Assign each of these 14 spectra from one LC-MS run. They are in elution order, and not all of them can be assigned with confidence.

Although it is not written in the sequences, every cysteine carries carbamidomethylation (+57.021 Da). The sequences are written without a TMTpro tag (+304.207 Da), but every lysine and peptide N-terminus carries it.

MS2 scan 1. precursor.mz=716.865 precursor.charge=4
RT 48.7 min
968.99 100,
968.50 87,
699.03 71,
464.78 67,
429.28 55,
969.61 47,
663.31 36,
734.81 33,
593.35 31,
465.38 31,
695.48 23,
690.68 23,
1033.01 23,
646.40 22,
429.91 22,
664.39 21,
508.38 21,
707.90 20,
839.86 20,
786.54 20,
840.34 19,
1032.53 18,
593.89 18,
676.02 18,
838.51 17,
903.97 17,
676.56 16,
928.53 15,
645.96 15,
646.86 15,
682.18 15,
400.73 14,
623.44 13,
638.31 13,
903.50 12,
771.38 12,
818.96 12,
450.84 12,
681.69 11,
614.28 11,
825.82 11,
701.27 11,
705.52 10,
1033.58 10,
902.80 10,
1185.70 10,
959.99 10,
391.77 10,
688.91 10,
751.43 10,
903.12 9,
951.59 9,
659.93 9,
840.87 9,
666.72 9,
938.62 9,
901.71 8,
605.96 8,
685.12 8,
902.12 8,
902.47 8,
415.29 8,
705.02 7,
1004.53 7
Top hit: WATHGAPSDENAHPHLSQDGK selected as M+1
Probability: 0.99
Mods: only the fixed ones; Elemental formula: C112[13C]14H189N33[15N]4O39; Theoretical neutral mass: 2862.4294 Da; From protein: Glutamine--fructose-6-phosphate aminotransferase [isomerizing] (glmS, A0A291Q8U9); Protein positions: 75-95; Organism: Streptomyces formicae
Assignments: b4²⁺ at 400.73, b5²⁺ at 429.28, b6²⁺ at 464.78, y2 at 508.38, y8²⁺ at 593.35, y3 at 623.44, b3 at 663.31, b17³⁺ at 705.02, y18³⁺ at 734.81, y4 at 751.43, b12²⁺ at 771.38, y12²⁺ at 818.96, y5 at 838.51, b13²⁺ at 839.86, b6 at 928.53, y6 at 951.59, y15²⁺ at 968.50, y17²⁺ at 1032.53, y8 at 1185.70

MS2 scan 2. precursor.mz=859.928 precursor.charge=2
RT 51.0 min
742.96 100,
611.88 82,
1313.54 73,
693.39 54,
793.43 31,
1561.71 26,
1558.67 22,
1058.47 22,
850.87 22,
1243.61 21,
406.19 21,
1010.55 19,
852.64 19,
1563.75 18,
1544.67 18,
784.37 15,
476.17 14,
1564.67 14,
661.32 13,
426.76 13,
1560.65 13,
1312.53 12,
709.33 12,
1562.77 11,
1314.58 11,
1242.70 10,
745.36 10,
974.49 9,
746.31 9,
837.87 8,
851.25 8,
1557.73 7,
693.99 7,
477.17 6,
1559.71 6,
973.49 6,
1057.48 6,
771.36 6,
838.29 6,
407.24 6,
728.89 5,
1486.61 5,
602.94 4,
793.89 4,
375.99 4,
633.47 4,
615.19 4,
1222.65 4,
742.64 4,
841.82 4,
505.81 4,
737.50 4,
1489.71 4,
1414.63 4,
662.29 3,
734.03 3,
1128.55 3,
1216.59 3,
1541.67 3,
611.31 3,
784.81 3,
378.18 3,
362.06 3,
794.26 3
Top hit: TPSAPSQPGDWDR selected as M+1
Probability: 0.45
Runners-up: TPSAPSQ(deam)PGDWDR, 0.05; something unlisted, 0.50
The extra dalton could be deamidation or an isotope peak.
Assignments, taking the likeliest candidate: a1 at 378.18, b1 at 406.19, b1 iso1 at 407.24, y3 at 476.17, y3 iso1 at 477.17, a4 at 633.47, b4 at 661.32, b4 iso1 at 662.29, y6 at 745.36, b7 at 973.49, y9 at 1057.48, y10 at 1128.55, b10 at 1242.70, y12 at 1312.53

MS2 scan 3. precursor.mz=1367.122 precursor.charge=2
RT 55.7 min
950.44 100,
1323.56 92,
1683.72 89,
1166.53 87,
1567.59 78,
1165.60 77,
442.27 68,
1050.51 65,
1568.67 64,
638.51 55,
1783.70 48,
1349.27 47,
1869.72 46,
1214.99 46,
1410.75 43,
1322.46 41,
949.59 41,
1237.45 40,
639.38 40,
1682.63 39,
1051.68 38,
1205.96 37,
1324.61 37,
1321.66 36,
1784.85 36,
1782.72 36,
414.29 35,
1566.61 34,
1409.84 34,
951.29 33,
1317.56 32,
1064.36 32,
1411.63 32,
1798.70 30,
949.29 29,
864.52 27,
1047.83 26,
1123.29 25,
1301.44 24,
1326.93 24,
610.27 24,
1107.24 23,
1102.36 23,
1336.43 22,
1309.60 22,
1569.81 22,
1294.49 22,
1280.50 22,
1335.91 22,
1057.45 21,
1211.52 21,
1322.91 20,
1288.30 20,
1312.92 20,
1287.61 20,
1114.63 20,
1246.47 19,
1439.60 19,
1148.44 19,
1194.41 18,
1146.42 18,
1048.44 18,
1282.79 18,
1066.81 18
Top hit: HPVPEADDEDEEDTAETVCLR selected as M+2
Probability: 0.90
Mods: only the fixed ones; Elemental formula: C106[13C]7H176N28[15N]2O46S; Theoretical neutral mass: 2730.2251 Da; From protein: Putative secreted protein (KY5_6592c, A0A291QIJ2); Protein positions: 336-356; Organism: Streptomyces formicae
Assignments: a1 at 414.29, b1 at 442.27, a3 at 610.27, b3 at 638.51, b5 at 864.52, y8 at 949.59, y18²⁺ at 1047.83, b7 at 1050.51, b7 iso1 at 1051.68, y9 at 1064.36, b8 at 1165.60, b9 at 1294.49, y11 at 1322.46, b10 at 1409.84, y13 at 1566.61, b13 at 1782.72, b13 iso1 at 1783.70

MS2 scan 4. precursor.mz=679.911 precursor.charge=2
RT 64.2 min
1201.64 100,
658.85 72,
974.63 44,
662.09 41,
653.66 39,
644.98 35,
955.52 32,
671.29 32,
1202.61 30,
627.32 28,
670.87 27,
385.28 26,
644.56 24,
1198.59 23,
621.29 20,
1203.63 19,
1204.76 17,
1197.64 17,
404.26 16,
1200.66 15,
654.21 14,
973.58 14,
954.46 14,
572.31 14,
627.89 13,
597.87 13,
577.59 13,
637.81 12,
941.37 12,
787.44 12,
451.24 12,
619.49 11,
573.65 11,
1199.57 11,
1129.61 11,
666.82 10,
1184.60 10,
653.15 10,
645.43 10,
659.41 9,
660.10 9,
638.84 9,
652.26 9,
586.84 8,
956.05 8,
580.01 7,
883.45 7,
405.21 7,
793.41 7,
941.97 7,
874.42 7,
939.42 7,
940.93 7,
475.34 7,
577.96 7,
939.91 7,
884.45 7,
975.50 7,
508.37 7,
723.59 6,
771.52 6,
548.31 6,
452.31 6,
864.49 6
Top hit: no reliable match

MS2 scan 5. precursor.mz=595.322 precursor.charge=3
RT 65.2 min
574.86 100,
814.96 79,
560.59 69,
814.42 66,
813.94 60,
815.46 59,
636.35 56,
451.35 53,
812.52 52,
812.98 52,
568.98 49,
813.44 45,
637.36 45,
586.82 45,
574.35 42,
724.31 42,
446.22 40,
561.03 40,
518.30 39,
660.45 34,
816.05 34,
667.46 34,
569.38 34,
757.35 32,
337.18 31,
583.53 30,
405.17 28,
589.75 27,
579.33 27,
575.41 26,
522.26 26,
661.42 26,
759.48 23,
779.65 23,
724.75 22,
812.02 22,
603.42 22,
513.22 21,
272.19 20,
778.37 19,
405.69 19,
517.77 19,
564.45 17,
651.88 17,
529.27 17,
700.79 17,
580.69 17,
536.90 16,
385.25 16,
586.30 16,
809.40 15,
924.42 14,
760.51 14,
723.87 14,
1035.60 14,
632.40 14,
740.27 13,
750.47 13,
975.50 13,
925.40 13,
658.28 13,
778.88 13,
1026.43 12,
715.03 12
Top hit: IIEVTDGDDHLPR
Probability: 0.85
Runners-up: something unlisted, 0.15
Mods: only the fixed ones; Elemental formula: C71[13C]7H127N19[15N]2O26; Theoretical neutral mass: 1782.9437 Da; Cleavage: one end was not made by the enzyme
Assignments: y2 at 272.19, y3 at 385.25, y7²⁺ at 405.17, y9²⁺ at 513.22, y4 at 522.26, b8²⁺ at 574.35, b3 at 660.45, b10²⁺ at 700.79, b11²⁺ at 757.35, b4 at 759.48, b4 iso1 at 760.51, y7 at 809.40, y8 at 924.42, b6 at 975.50

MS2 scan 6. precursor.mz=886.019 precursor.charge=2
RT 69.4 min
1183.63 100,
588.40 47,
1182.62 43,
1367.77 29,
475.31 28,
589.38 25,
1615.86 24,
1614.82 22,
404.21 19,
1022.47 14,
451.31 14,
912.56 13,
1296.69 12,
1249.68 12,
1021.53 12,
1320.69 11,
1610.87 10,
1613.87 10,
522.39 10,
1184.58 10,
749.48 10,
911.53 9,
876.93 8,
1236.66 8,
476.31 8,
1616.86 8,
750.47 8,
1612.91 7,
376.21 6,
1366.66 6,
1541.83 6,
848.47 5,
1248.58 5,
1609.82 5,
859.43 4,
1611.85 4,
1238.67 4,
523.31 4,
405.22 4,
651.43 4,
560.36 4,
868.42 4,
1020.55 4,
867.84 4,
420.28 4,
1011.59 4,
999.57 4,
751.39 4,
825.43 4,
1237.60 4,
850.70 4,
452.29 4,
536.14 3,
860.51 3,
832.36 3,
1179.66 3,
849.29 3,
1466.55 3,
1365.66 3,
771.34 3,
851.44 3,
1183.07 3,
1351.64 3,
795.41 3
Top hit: VALPSSPYEAK selected as M+1
Probability: 0.99
Mods: only the fixed ones; Elemental formula: C69[13C]14H134N14[15N]4O23; Theoretical neutral mass: 1769.0220 Da; From protein: Acetoin dehydrogenase E1 component beta-subunit (KY5_1918c, A0A291Q603); Protein positions: 155-165; Organism: Streptomyces formicae
Assignments: a1 at 376.21, b1 at 404.21, b1 iso1 at 405.22, y1 at 451.31, y1 iso1 at 452.29, b2 at 475.31, b2 iso1 at 476.31, y2 at 522.39, y2 iso1 at 523.31, a3 at 560.36, b3 at 588.40, b3 iso1 at 589.38, y3 at 651.43, b6 at 859.43, y5 at 911.53, y8 at 1182.62, b9 at 1248.58, y10 at 1366.66

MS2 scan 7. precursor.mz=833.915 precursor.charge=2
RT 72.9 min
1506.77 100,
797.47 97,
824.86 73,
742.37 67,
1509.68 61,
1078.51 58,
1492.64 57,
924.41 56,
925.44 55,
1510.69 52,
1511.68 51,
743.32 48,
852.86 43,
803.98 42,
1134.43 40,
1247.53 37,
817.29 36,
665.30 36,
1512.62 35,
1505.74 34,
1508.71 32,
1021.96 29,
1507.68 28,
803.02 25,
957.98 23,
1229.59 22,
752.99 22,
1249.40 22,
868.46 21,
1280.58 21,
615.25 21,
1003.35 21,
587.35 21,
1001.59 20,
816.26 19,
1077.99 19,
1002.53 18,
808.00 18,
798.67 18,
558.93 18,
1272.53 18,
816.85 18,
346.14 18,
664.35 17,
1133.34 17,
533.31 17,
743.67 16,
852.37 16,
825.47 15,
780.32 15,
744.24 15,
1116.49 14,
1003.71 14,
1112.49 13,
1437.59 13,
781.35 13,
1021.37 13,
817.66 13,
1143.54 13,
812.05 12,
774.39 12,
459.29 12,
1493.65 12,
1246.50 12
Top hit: no reliable match

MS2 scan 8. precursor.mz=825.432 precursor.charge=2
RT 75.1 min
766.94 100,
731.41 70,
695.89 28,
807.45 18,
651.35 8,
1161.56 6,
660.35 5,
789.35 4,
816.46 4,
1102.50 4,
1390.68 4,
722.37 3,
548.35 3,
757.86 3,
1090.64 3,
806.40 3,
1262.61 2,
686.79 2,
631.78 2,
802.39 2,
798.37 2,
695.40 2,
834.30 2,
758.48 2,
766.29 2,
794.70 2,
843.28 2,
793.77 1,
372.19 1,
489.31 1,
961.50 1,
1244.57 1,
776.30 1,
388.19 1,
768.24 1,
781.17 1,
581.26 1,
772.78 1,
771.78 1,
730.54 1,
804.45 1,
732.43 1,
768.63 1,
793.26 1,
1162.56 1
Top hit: LELEGDEATGAAAV
Probability: 0.90
Mods: only the fixed ones; Elemental formula: C64[13C]7H117N15[15N]2O27; Theoretical neutral mass: 1648.8480 Da; From protein: Chaperonin GroEL (groEL, A0A291QB28); Protein positions: 427-440; Organism: Streptomyces formicae; Cleavage: one end was not made by the enzyme
Assignments: y5 at 388.19, b3 at 660.35, b11²⁺ at 695.89, b4 at 789.35, parent-H2O²⁺ at 816.46, b7 at 1090.64, b8 at 1161.56, b8 iso1 at 1162.56, b9 at 1262.61, b11 at 1390.68

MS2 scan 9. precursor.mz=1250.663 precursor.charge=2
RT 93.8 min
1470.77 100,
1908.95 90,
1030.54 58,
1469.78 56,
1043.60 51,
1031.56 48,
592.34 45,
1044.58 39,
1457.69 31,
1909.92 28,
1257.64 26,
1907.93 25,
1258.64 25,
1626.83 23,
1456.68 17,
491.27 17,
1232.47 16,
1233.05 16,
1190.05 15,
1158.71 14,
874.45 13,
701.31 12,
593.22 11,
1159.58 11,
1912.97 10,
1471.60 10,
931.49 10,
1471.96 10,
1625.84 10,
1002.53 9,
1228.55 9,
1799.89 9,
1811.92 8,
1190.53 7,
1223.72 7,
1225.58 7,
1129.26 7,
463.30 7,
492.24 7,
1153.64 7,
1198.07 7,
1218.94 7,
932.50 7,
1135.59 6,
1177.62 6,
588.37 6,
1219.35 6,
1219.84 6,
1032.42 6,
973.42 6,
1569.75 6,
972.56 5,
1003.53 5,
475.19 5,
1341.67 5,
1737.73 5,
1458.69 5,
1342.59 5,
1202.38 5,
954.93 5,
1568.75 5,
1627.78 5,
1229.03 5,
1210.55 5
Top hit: WTPGQGVPDVDASALLLGGEGR selected as M+1
Probability: 0.98
Mods: only the fixed ones; Elemental formula: C104[13C]7H176N28[15N]2O35; Theoretical neutral mass: 2498.3090 Da; From protein: TerD domain-containing protein (KY5_2439, A0A291Q7K2); Protein positions: 24-45; Organism: Streptomyces formicae
Assignments: a1 at 463.30, y5 at 475.19, b1 at 491.27, b1 iso1 at 492.24, y6 at 588.37, b2 at 592.34, b2 iso1 at 593.22, y7 at 701.31, b5 at 874.45, b6 at 931.49, b6 iso1 at 932.50, y20²⁺ at 954.93, y10 at 972.56, a7 at 1002.53, b7 at 1030.54, b7 iso1 at 1031.56, y11 at 1043.60, y11 iso1 at 1044.58, y12 at 1158.71, y12 iso1 at 1159.58, b9-NH3 at 1225.58, y13 at 1257.64, y13 iso1 at 1258.64, b10 at 1341.67, b10 iso1 at 1342.59, b11 at 1456.68, y15 at 1469.78, y16 at 1568.75, y16 iso1 at 1569.75, y17 at 1625.84, y20 at 1907.93

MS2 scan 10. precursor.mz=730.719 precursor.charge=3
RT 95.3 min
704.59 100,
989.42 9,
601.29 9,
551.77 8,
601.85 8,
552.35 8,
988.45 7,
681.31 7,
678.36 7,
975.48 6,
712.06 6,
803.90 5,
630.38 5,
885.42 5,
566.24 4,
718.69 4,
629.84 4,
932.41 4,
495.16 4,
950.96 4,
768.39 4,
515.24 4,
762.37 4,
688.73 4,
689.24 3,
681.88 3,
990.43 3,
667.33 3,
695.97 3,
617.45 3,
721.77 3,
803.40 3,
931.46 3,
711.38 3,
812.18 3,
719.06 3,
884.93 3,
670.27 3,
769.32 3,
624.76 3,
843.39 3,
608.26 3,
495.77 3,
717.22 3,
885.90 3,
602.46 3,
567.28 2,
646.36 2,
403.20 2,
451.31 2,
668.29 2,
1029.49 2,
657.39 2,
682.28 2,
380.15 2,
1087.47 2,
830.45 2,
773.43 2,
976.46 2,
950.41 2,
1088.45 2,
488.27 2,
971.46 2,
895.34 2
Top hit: GALAAADDLVGYTTYLDR selected as M+1
Probability: 0.90
Mods: only the fixed ones; Elemental formula: C91[13C]7H154N22[15N]2O32; Theoretical neutral mass: 2188.1337 Da
Assignments: y3 at 403.20, y4 at 566.24, b10²⁺ or y10²⁺ at 601.29, b4 at 617.45, b11²⁺ at 629.84, y5 at 667.33, b12²⁺ at 711.38, y6 at 768.39, y7 at 931.46, y8 at 988.45, b8 at 989.42, b8 iso1 at 990.43, y9 at 1087.47

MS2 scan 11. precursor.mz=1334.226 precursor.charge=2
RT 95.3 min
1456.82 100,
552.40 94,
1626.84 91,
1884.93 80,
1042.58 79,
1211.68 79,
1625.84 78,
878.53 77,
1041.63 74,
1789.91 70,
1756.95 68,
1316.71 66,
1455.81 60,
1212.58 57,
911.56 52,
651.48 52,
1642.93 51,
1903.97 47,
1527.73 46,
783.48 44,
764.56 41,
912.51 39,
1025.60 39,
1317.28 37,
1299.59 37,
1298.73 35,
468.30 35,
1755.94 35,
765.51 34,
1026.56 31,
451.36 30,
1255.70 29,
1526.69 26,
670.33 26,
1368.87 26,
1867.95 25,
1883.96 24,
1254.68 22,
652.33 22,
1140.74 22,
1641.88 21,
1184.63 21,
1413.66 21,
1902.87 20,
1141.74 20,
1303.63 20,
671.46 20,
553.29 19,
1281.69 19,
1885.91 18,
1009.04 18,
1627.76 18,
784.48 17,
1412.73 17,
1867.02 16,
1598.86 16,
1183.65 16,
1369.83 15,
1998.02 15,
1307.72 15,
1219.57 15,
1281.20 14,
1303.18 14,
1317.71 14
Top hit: YTTIQNWSNNVYNLVTK selected as M+1
Probability: 0.85
Runners-up: something unlisted, 0.15
Mods: only the fixed ones; Elemental formula: C109[13C]14H190N26[15N]4O35; Theoretical neutral mass: 2665.4361 Da
Assignments: y1 at 451.36, b1 at 468.30, y2 at 552.40, y2 iso1 at 553.29, y3 at 651.48, b3 at 670.33, y4 at 764.56, b4 at 783.48, b4 iso1 at 784.48, y5 or y12²⁺ at 878.53, b5 at 911.56, b5 iso1 at 912.51, b6 at 1025.60, b6 iso1 at 1026.56, y6 at 1041.63, y7 at 1140.74, a7 at 1183.65, b7 at 1211.68, b7 iso1 at 1212.58, y8 at 1254.68, b8-NH3 at 1281.69, b8 at 1298.73, y9 at 1368.87, y9 iso1 at 1369.83, b9 at 1412.73, y10 at 1455.81, b10 at 1526.69, b11 at 1625.84, b11 iso1 at 1626.84, y11 at 1641.88, y12 at 1755.94, y13-NH3 at 1867.02, y13 at 1883.96, b13-H2O at 1884.93, b13 at 1902.87, b14-H2O at 1998.02

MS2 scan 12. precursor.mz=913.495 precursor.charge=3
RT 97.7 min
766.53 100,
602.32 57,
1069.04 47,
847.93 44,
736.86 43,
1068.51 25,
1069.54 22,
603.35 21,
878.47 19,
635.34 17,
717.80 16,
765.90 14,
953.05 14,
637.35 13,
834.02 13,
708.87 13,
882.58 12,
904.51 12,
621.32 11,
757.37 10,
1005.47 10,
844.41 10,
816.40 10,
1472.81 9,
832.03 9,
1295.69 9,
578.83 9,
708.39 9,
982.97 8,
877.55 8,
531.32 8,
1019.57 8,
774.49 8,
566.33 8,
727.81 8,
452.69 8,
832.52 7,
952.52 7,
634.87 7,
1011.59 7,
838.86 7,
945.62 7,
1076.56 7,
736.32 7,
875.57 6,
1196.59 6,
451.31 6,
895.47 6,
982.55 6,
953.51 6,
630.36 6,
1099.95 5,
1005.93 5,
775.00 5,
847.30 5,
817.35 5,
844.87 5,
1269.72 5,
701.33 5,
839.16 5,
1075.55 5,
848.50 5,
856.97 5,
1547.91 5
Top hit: GAGQLTLFLDGTALSTADVPGSVSR selected as M+1
Probability: 0.90
Mods: only the fixed ones; Elemental formula: C113[13C]7H198N30[15N]2O40; Theoretical neutral mass: 2736.4619 Da; From protein: exo-alpha-sialidase (KY5_6912c, A0A291QJD6); Protein positions: 538-562; Organism: Streptomyces formicae
Assignments: y6 at 602.32, y6 iso1 at 603.35, y13-H2O²⁺ at 621.32, y13²⁺ at 630.36, y7 at 701.33, b13-H2O²⁺ or y16²⁺ at 766.53, y8 at 816.40, y8 iso1 at 817.35, b14²⁺ at 832.03, b6 at 832.52, b15²⁺ at 875.57, b7 at 945.62, b17-H2O²⁺ at 952.52, b19²⁺ at 1069.04

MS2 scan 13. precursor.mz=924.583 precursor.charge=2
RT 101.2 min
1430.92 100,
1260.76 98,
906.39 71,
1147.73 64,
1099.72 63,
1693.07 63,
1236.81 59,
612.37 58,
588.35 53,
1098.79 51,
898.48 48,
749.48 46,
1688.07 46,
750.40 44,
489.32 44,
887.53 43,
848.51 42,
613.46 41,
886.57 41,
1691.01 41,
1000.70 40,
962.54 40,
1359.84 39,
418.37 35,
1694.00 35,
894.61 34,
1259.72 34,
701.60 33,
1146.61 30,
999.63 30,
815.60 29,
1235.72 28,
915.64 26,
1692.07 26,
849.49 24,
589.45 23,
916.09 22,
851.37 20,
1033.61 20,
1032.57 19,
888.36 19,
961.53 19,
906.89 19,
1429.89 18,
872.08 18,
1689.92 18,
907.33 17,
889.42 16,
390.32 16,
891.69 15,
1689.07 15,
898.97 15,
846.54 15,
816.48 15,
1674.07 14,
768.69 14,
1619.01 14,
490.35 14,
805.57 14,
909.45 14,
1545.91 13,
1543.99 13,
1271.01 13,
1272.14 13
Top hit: LAVLNAIVHPLVGAR selected as M+1
Probability: 0.95
Mods: only the fixed ones; Elemental formula: C79[13C]7H148N22[15N]2O20; Theoretical neutral mass: 1846.1477 Da; From protein: Dephospho-CoA kinase (coaE, A0A291Q662); Protein positions: 80-94; Organism: Streptomyces formicae
Assignments: a1 at 390.32, b1 at 418.37, b2 at 489.32, b2 iso1 at 490.35, b3 at 588.35, b3 iso1 at 589.45, y6 at 612.37, b4 at 701.60, y7 at 749.48, b5 at 815.60, b5 iso1 at 816.48, y8 at 848.51, y8 iso1 at 849.49, b6 at 886.57, y9 at 961.53, b7 at 999.63, y10 at 1032.57, b8 at 1098.79, y11 at 1146.61, b9 at 1235.72, y12 at 1259.72, y14 at 1429.89

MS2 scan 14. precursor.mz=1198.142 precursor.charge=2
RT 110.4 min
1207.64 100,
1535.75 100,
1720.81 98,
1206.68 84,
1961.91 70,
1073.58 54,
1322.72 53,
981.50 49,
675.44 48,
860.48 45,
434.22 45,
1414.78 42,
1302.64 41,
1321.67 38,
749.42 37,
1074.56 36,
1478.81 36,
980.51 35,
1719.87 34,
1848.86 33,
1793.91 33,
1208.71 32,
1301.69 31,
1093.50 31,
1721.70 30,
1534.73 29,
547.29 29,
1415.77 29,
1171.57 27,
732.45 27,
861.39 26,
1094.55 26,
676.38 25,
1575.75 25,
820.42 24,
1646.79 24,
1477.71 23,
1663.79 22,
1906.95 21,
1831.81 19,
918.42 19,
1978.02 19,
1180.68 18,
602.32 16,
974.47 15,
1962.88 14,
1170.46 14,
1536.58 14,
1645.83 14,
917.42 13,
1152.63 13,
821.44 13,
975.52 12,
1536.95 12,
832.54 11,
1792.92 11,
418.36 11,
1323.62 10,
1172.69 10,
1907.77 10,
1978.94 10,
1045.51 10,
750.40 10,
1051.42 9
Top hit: ELQGQ(deam)GGVDLLCAFLASVGR
Probability: 0.80
Runners-up: ELQGQGGVDLLCAFLASVGR selected as M+1, 0.05; something unlisted, 0.15
The extra dalton could be deamidation or an isotope peak.
From protein: Uncharacterized protein (KY5_7965c, A0A291QNB6); Protein positions: 105-124; Organism: Streptomyces formicae
Assignments, taking the likeliest candidate: y4 at 418.36, b1 at 434.22, b2 at 547.29, y6 at 602.32, b3 at 675.44, b3 iso1 at 676.38, b4 at 732.45, y7 at 749.42, y7 iso1 at 750.40, y8 at 820.42, y8 iso1 at 821.44, y16²⁺ at 832.54, b5 at 861.39, b6 at 918.42, b7 at 975.52, y9 at 980.51, y19²⁺ at 981.50, y10 at 1093.50, y10 iso1 at 1094.55, b9-H2O at 1171.57, b9-H2O iso1 at 1172.69, y11 at 1206.68, b10 at 1302.64, y12 at 1321.67, b11 at 1415.77, y14 at 1477.71, y15 at 1534.73, b12 at 1575.75, y16-H2O at 1645.83, b13 at 1646.79, y16 at 1663.79, y17 at 1720.81, y17 iso1 at 1721.70, b14 at 1793.91, y18-NH3 at 1831.81, y18 at 1848.86, b15 at 1906.95, b15 iso1 at 1907.77, y19 at 1961.91, y19 iso1 at 1962.88, b16 at 1978.02, b16 iso1 at 1978.94

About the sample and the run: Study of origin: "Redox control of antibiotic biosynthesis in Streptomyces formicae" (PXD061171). Organism: Streptomyces formicae. Digested with trypsin. The instrument was Orbitrap Eclipse, and the fragmentation method was CID. Fragment m/z values are accurate only to about 0.5.